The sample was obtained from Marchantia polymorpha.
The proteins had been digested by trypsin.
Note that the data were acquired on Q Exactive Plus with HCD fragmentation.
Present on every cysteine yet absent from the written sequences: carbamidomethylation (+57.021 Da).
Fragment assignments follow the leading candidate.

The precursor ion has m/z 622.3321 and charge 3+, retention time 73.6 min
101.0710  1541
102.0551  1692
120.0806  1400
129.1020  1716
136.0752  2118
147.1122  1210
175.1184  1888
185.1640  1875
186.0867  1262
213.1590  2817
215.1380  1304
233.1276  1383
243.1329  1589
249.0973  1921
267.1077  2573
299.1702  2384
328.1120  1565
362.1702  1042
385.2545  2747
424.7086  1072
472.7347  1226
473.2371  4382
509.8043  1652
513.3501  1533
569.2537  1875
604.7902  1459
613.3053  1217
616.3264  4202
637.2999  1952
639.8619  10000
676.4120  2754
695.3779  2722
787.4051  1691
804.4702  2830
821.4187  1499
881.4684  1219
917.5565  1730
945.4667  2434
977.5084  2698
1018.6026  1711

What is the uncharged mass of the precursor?
Result 1863.974 Da; calc: (m/z − 1.00728) × 3.

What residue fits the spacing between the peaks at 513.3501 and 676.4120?
The spacing comes out at 163.0619. That corresponds to tyrosine (Y), residue mass 163.0633.

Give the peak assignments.
y_10++ (639.8619) | prec-H2O+++ (616.3264) | y_6 (804.4702) | y_5 (676.4120) | y_3 (385.2545) | y_11-H2O++ (695.3779) | immonium Y (136.0752) | y_1 (175.1184) | b_5-H2O (569.2537) | y_7 (917.5565) | y_8 (1018.6026) | immonium E (102.0551) | y_8++ (509.8043) | internal-EL (243.1329) | b_3-NH3 (328.1120) | a_1 (101.0710) | y_4 (513.3501) | internal-TL (215.1380) | internal-PYT (362.1702)

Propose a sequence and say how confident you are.
QSELEPYTLQYKPLR (almost certain, 99%)

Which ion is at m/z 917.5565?
You are looking at y_7 at m/z 917.5565, which corresponds to the last 7 residues (LQYKPLR), charge 1+.